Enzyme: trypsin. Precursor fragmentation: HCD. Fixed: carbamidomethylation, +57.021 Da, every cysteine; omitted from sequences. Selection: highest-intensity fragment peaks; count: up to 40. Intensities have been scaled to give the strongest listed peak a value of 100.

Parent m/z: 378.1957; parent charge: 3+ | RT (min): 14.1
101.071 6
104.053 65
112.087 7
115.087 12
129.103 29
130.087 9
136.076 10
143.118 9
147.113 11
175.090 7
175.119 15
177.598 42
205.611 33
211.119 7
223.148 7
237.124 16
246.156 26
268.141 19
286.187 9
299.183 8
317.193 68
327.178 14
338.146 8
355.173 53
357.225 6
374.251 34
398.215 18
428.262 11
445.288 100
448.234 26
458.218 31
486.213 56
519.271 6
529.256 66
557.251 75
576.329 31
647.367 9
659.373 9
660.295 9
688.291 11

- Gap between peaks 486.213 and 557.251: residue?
  The gap is 71.038, which matches alanine (A), residue mass 71.037.

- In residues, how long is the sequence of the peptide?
  10 residues long.

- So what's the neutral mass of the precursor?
  Neutral mass: 1131.565 Da; formula: (m/z − 1.00728) × 3.

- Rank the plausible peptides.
  [-17.0265]-QRSMAMAARK, probability 99%

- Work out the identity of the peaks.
  147.11 = y1, 374.25 = y3, 445.29 = y4, 223.15 = y4++, 576.33 = y5, 647.37 = y6, 268.14 = b2, 355.17 = b3, 486.21 = b4, 557.25 = b5, 688.29 = b6, 129.10 = y1-H2O, 130.09 = y1-NH3, 286.19 = y2-NH3, 357.23 = y3-NH3, 428.26 = y4-NH3, 338.15 = b3-NH3, 327.18 = a3, 458.22 = a4, 529.26 = a5, 660.30 = a6, 299.18 = AAR internal, 101.07 = immonium Q, 104.05 = immonium M, 112.09 = immonium R-NH3